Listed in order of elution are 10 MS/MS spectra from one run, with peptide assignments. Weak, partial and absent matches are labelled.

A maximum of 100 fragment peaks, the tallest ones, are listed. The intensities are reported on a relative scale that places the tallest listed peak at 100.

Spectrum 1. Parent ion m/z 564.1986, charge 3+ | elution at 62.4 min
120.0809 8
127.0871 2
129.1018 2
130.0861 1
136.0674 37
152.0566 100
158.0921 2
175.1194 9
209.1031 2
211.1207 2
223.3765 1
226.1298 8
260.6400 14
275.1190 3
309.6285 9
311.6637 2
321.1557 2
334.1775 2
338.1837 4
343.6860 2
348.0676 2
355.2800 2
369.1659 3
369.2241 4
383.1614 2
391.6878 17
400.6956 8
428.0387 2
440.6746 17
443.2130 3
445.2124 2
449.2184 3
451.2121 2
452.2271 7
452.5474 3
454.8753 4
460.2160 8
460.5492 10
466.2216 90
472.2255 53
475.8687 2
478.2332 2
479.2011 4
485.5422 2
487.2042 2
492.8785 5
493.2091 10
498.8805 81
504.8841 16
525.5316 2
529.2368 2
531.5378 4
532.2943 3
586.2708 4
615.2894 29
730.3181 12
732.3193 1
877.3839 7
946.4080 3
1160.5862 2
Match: S(ph)RS(ph)RS(ph)FDYNYR, confident
Taxon: Homo sapiens
Fragment matches:
120.0809: imm. F
158.0921: y1-NH3
175.1194: y1
226.1298: b2-H3PO4
275.1190: b4-H3PO4++
321.1557: y2-NH3
338.1837: y2
452.2271: y3
531.5378: parent-H3PO4+++
615.2894: y4
730.3181: y5
877.3839: y6
946.4080: y7-H3PO4

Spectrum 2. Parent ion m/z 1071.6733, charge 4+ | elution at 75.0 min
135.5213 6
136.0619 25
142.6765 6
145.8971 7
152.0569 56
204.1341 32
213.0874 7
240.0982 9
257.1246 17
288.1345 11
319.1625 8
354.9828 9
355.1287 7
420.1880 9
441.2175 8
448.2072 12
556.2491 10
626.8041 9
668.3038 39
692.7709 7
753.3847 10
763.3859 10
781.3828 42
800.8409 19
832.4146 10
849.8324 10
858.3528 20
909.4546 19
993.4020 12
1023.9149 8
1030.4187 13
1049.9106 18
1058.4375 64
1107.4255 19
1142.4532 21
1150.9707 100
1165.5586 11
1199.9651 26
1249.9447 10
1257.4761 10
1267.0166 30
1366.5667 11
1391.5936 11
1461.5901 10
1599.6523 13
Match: FTGYQAIQQQSSSETEGEGGNTADAS(ph)S(ph)EEEGDRVEEDGK with an M+1 precursor, possible; else FTGYQAIQQQSSSETEGEGGNT(ph)ADASS(ph)EEEGDRVEEDGK with an M+1 precursor, unlikely; else FTGYQAIQQQSSSETEGEGGNT(ph)ADAS(ph)SEEEGDRVEEDGK with an M+1 precursor, unlikely
Fragment matches (top candidate):
204.1341: y2
288.1345: b3-H2O
319.1625: y3
420.1880: int. GYQA
448.2072: y4
668.3038: b6
763.3859: b7-H2O
781.3828: b7
832.4146: y7
849.8324: y15-H3PO4++
909.4546: b8
993.4020: y18-H3PO4++
1107.4255: y21-H3PO4++
1165.5586: b10
1391.5936: y12

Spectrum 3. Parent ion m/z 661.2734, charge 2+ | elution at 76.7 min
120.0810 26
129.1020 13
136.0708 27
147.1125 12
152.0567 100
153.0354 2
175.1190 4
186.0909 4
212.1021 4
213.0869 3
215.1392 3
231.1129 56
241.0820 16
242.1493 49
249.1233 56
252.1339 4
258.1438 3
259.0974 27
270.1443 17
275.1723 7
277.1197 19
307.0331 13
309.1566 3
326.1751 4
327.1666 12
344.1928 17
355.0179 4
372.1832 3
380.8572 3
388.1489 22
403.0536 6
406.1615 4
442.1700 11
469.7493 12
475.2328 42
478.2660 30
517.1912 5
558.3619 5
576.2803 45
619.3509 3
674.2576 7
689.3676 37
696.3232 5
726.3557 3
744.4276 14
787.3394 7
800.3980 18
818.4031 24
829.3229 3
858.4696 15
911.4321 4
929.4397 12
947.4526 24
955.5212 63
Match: EFEELTMS(ph)QK, confident
Taxon: Homo sapiens
Fragment matches:
120.0810: imm. F
129.1020: y1-H2O
147.1125: y1
249.1233: a2
258.1438: y2-NH3
275.1723: y2
277.1197: b2
344.1928: y3-H3PO4
388.1489: b3-H2O
406.1615: b3
442.1700: y3
475.2328: y4-H3PO4
517.1912: b4-H2O
576.2803: y5-H3PO4
674.2576: y5
689.3676: y6-H3PO4
787.3394: y6
818.4031: y7-H3PO4
947.4526: y8-H3PO4

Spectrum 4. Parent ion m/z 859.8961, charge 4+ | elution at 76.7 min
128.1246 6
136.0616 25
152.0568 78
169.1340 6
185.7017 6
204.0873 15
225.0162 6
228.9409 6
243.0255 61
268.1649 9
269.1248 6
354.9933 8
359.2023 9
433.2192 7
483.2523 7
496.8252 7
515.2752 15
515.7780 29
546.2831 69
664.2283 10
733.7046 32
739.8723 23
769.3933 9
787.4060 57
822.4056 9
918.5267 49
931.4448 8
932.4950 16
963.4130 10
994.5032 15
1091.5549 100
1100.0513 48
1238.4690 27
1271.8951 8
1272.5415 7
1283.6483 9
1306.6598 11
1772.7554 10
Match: C(cam)RS(ph)PTPALC(cam)DPPAC(cam)SLPVASQPPQHLSEAGR, possible; else C(cam)RSPT(ph)PALC(cam)DPPAC(cam)SLPVASQPPQHLSEAGR, unlikely
Fragment matches (top candidate):
268.1649: int. PVA
433.2192: b8-H3PO4++
483.2523: int. PVASQ
546.2831: y10++
664.2283: b5-H2O
733.7046: y21+++
769.3933: y7
787.4060: y15++
963.4130: b8
994.5032: y9
1091.5549: y10
1100.0513: y21++
1238.4690: b10
1306.6598: y12

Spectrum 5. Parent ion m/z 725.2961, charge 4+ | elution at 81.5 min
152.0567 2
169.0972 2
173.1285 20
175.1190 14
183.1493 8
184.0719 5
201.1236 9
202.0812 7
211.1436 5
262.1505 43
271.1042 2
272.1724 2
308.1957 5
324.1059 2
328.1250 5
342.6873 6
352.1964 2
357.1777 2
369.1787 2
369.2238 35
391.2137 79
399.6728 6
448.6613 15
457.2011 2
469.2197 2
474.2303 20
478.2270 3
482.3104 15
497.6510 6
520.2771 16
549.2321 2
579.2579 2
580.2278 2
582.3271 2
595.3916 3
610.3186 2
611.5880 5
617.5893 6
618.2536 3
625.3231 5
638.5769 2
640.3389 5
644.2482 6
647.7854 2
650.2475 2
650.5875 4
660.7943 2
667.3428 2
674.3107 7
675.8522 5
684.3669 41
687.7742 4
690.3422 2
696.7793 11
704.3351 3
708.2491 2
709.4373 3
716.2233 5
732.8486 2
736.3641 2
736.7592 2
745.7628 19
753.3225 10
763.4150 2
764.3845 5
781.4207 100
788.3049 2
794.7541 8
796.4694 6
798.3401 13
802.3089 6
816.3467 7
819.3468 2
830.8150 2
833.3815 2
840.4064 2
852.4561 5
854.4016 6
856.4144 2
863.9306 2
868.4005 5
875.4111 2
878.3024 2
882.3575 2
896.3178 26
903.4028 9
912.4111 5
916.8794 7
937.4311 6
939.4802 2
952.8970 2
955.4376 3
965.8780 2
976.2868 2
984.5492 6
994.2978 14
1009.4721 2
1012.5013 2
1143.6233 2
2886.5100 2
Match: S(ph)RS(ph)RS(ph)PT(ph)PPSSAGLGSNSAPPIPDSR, probable
Taxon: Homo sapiens
Fragment matches:
169.0972: int. AP
175.1190: y1
183.1493: int. PI-CO
184.0719: int. SN-H2O
202.0812: int. SN
211.1436: int. PI
262.1505: y2
308.1957: int. PPI
324.1059: b2
342.6873: y6++
369.1787: int. PPSS
391.2137: y7++
457.2011: y4-NH3
474.2303: y4
497.6510: b7-H3PO4++
520.2771: int. PPIPD
549.2321: b4-H3PO4
667.3428: y6-NH3
684.3669: y6
716.2233: b5-H3PO4
745.7628: b13-H3PO4++
763.4150: y7-H2O
781.4207: y7
794.7541: b13++
802.3089: b14-H3PO4++
830.8150: b15-H3PO4++
852.4561: y8
939.4802: y9
994.2978: b7-H3PO4

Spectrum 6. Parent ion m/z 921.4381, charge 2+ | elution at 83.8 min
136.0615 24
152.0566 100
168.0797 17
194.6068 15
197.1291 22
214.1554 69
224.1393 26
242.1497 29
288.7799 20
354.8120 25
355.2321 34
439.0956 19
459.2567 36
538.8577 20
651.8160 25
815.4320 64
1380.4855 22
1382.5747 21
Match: QLLSPSSFS(ph)PSATPSQK, likely; else QLLSPSS(ph)FSPSATPSQK, unlikely; else QLLSPS(ph)SFSPSATPSQK, unlikely
Taxon: Homo sapiens
Fragment matches (top candidate):
214.1554: a2
224.1393: b2-H2O
242.1497: b2
355.2321: b3
459.2567: y4
651.8160: y13-H3PO4++
815.4320: y8
1382.5747: y13-H2O

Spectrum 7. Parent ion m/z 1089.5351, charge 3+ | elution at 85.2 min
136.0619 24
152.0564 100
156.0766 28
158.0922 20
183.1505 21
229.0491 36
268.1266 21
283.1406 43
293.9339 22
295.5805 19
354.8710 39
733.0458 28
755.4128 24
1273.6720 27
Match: no reliable match

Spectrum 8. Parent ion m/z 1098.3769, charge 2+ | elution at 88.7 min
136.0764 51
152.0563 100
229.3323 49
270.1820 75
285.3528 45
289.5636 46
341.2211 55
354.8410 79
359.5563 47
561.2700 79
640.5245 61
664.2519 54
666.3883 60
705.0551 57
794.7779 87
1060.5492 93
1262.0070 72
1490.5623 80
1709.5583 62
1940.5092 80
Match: GLVAAY(ph)SGES(ph)DS(ph)EEEQER, unlikely; else GLVAAYS(ph)GES(ph)DS(ph)EEEQER, unlikely; else GLVAAY(ph)S(ph)GESDS(ph)EEEQER, unlikely; else GLVAAY(ph)S(ph)GES(ph)DSEEEQER, unlikely
Fragment matches (top candidate):
136.0764: imm. Y
270.1820: b3
341.2211: b4
561.2700: y4

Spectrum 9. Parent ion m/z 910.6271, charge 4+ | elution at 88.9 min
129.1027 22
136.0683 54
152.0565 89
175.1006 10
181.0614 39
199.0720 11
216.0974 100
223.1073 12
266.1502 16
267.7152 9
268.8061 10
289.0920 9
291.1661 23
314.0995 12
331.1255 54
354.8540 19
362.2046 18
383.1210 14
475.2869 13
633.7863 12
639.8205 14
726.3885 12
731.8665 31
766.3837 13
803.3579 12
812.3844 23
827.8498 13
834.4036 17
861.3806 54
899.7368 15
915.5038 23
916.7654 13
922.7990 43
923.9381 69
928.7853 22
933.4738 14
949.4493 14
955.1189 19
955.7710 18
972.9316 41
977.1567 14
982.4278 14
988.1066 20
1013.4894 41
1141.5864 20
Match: SQDSYPVS(ph)PRPFSS(ph)PSMS(ph)PSHGMNIHNLASGK, possible; else SQDSYPVS(ph)PRPFS(ph)SPSMS(ph)PSHGMNIHNLASGK, unlikely; else SQDS(ph)YPVSPRPFSS(ph)PSMS(ph)PSHGMNIHNLASGK, unlikely
Fragment matches (top candidate):
129.1027: y1-H2O
199.0720: b2-NH3
216.0974: b2
291.1661: y3
314.0995: b3-NH3
331.1255: b3
362.2046: y4
475.2869: y5
639.8205: y12++
726.3885: y7
731.8665: y14++
766.3837: y15-H3PO4++
923.9381: y18-H3PO4++
972.9316: y18++
1141.5864: y11

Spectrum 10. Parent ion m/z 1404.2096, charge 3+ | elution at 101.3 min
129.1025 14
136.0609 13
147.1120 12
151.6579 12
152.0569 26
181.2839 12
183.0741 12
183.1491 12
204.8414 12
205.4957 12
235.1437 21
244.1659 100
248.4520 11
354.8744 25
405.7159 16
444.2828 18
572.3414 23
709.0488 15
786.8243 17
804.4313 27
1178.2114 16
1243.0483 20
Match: YVES(ph)DDEKPLDDETVNEDAS(ph)NENS(ph)ENDITMQSLPK, unlikely; else Y(ph)VES(ph)DDEKPLDDETVNEDASNENS(ph)ENDITMQSLPK, unlikely; else YVES(ph)DDEKPLDDET(ph)VNEDASNENS(ph)ENDITMQSLPK, unlikely; else YVES(ph)DDEKPLDDET(ph)VNEDAS(ph)NENSENDITMQSLPK, unlikely
Fragment matches (top candidate):
129.1025: y1-H2O
147.1120: y1
235.1437: a2
244.1659: y2
444.2828: y4
572.3414: y5
804.4313: y7

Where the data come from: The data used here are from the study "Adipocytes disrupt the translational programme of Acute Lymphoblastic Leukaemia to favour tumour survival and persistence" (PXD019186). The origin of the sample is Homo sapiens. Recorded for this sample: strain: Nalm-6; material: leukaemia cells isolated from co-culture; health: acute lymphoblastic leukaemia; medium: RPMI 1640 with 10% FBS; extract: phosphopeptides (TiO2 enrichment). The protein sample was treated with trypsin for digestion. MS used: Q Exactive.